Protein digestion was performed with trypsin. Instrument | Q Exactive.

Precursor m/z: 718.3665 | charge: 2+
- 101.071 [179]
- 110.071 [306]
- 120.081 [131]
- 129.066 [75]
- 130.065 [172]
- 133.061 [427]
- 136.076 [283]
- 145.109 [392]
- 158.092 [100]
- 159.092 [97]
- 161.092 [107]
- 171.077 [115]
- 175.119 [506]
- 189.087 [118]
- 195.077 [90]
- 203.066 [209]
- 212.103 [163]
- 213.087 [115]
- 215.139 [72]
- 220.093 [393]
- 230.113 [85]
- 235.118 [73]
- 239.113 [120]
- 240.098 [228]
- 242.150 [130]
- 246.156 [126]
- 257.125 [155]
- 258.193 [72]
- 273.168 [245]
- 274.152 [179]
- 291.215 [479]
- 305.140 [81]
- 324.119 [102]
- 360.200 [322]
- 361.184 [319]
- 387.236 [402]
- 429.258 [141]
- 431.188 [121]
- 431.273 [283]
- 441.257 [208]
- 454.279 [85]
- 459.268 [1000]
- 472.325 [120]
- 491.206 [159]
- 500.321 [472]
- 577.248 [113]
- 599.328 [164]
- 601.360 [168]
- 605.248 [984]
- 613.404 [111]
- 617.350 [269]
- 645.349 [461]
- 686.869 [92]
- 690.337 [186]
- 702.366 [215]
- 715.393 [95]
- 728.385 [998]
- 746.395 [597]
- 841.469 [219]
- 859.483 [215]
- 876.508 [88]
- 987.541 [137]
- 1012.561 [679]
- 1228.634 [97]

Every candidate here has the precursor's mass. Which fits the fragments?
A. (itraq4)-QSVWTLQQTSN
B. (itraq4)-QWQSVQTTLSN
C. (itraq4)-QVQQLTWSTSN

Best fit: A

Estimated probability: 99%
What each peak is: 133.06 (y1), 220.09 (y2), 690.34 (y6), 273.17 (b1), 360.20 (b2), 459.27 (b3), 645.35 (b4), 746.40 (b5), 859.48 (b6), 987.54 (b7), 203.07 (y2-NH3), 431.19 (y4-H2O), 441.26 (b3-H2O), 728.39 (b5-H2O), 841.47 (b6-H2O), 431.27 (a3), 617.35 (a4), 101.07 (imm. Q), 159.09 (imm. W), 145.11 (tag ion)